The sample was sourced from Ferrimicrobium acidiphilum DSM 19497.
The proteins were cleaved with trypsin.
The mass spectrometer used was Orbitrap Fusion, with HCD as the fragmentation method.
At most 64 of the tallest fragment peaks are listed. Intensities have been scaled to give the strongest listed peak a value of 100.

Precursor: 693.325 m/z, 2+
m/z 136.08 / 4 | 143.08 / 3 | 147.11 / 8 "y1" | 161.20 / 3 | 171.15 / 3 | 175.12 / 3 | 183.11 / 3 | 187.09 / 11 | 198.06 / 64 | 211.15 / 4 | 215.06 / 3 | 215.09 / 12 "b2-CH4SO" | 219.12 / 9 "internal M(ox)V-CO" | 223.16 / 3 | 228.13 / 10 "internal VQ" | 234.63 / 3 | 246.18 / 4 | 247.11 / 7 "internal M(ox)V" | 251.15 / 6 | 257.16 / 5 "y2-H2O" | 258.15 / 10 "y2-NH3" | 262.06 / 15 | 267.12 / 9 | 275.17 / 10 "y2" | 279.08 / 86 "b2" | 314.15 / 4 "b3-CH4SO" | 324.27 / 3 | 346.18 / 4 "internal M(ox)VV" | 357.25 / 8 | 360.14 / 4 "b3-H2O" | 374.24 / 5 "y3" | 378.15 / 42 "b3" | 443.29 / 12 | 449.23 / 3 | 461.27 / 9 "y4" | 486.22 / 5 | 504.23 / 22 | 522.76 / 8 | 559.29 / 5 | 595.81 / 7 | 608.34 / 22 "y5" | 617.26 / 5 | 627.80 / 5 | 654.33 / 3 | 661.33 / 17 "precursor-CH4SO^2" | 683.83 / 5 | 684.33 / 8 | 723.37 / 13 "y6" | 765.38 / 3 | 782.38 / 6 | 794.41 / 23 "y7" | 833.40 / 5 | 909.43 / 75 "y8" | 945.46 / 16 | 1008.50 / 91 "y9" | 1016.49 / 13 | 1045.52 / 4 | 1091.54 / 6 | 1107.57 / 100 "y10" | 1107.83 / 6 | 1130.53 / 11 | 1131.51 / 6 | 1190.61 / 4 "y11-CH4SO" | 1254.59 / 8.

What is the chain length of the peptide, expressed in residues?
Residue count: 12.

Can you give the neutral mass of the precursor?
Taking the proton mass 1.00728 off the m/z and then multiplying by 2 gives 1384.635 Da.

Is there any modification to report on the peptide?
Yes (oxidation on M2).

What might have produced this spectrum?
MM(ox)VVDADFSVQK 0.95